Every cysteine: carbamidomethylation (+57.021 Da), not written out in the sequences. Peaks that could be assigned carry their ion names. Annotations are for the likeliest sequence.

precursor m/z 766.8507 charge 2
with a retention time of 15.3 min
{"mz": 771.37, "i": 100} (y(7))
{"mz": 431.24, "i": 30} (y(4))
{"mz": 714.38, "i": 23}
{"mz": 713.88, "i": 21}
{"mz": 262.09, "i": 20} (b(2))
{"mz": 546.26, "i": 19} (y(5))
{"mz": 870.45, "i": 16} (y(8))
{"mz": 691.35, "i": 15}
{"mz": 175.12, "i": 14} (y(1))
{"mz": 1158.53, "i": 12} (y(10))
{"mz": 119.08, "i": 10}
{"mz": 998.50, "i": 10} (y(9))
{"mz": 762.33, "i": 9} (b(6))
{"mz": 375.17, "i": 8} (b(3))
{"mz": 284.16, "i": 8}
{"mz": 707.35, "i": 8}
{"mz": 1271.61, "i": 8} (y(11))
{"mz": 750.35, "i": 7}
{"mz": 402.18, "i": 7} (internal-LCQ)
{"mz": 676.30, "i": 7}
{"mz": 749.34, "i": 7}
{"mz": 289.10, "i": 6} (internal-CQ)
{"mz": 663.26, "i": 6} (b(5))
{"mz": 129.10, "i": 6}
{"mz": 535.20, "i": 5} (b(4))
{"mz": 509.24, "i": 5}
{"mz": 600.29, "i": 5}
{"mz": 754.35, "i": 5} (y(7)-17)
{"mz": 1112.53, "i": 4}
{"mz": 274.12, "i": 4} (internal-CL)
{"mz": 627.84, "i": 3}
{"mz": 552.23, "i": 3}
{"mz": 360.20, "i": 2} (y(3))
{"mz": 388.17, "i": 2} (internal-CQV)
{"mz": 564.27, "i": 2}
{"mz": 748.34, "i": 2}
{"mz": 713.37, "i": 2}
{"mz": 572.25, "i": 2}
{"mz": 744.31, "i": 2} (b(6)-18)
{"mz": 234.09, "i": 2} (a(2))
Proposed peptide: TCLCQVPQN[Deamidated]AANR (98%)
PTMs: deamidation on N9
Molecular formula: C60H101N21O22S2
Theoretical neutral mass: 1531.6871 Da
Precursor mass error: -0.2 ppm
Bond coverage: 9 of 12
Neutral mass: 1531.687 Da
Residues the ladder does not order: T1-C2, P7-Q8, A11-N12

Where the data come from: Organism of origin: Homo sapiens. Sample details: run type: fraction series; strain: Hep3B; material: cells; health: hepatocellular carcinoma; method: Q Exactive, data-dependent LC-MS/MS; fraction: fraction 22. MS2 fragmentation method: HCD.